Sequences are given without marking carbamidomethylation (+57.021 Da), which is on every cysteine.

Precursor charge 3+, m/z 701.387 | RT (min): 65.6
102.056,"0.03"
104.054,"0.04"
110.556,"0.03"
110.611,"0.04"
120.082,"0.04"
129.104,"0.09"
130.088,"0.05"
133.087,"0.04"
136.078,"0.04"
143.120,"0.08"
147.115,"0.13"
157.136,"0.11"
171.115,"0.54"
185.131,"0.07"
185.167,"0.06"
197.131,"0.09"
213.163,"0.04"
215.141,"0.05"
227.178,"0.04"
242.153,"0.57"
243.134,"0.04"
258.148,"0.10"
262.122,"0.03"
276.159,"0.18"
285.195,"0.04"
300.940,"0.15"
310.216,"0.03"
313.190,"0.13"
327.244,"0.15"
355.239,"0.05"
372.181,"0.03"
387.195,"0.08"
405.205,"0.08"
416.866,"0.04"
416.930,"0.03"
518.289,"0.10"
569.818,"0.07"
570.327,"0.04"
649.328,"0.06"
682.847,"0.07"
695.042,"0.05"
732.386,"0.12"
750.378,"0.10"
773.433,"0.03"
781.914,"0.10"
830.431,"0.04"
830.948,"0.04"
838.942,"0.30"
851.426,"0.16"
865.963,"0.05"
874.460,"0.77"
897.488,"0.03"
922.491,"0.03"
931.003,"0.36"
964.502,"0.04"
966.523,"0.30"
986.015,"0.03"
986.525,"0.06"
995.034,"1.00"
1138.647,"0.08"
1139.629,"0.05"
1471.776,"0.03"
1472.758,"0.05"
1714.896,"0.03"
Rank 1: IGALANVVRDEITTMLEEK (confidence 0.99)
Modifications: none
Monoisotopic mass: 2101.1089 Da
Backbone bonds with an ion: 16 of 18
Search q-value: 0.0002
Taxon: Carnobacterium maltaromaticum
Neutral mass: 2101.139 Da
Residues the ladder does not order: R9-E11
Peak identities: 102.056 (imm(E)) | 104.054 (imm(M)) | 129.104 (y1-H2O) | 130.088 (y1-NH3) | 143.120 (a2) | 147.115 (y1) | 157.136 (int. AL-CO) | 171.115 (b2) | 185.131 (int. AL) | 197.131 (int. IT-H2O) | 215.141 (int. IT) | 242.153 (b3) | 258.148 (y2-H2O) | 276.159 (y2) | 313.190 (int. NVV) | 327.244 (a4) | 355.239 (b4) | 372.181 (int. LEE) | 387.195 (y3-H2O) | 405.205 (y3) | 518.289 (y4) | 569.818 (b11++) | 649.328 (y5) | 682.847 (y11++) | 732.386 (y12++) | 750.378 (y6) | 781.914 (y13++) | 830.431 (y14-NH3++) | 838.942 (y14++) | 851.426 (y7) | 874.460 (y15++) | 922.491 (y16-NH3++) | 931.003 (y16++) | 966.523 (y17++) | 986.525 (y18-NH3++) | 995.034 (y18++) | 1138.647 (b11)

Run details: The sample was digested using trypsin. The instrument was Q Exactive HF-X, and the fragmentation method was HCD.